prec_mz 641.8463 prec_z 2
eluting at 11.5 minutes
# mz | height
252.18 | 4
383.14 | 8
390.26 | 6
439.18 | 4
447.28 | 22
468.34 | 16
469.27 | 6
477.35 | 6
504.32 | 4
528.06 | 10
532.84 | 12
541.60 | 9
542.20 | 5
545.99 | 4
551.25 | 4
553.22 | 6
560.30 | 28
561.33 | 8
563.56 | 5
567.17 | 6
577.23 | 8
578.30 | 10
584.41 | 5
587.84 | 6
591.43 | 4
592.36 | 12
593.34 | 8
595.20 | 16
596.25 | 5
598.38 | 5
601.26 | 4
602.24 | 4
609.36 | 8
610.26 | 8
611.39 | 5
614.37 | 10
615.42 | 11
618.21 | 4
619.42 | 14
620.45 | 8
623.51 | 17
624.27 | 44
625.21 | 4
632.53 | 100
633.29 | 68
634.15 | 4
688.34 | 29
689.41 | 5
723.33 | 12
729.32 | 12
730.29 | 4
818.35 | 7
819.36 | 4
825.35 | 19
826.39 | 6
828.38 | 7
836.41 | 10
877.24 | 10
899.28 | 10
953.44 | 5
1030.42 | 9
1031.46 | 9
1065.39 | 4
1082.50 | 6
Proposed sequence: SIEQHKLGTNR 99%
Monoisotopic mass: 1281.6789 Da
Share of listed intensity explained: 46%
Bonds covered: 8 of 10
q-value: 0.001
Peaks accounted for: 390.26 y3, 447.28 y4 or b8(2+), 468.34 y8-H2O(2+), 477.35 y8(2+), 532.84 y9-H2O(2+), 560.30 y5, 561.33 y5 13C, 577.23 b5-H2O, 578.30 b5-NH3, 595.20 b5, 596.25 b5 13C, 598.38 y10(2+), 632.53 precursor-H2O(2+), 688.34 y6, 689.41 y6 13C, 723.33 b6, 818.35 b7-H2O, 825.35 y7, 826.39 y7 13C, 836.41 b7, 953.44 y8, 1082.50 y9

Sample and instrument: Experimental condition: run type: standard; material: synthetic tryptic peptide pool. Tandem mass spectra were obtained on Orbitrap Fusion ETD by means of CID fragmentation. Fragment tolerance: 0.5 m/z. The sample consists of synthetic peptides.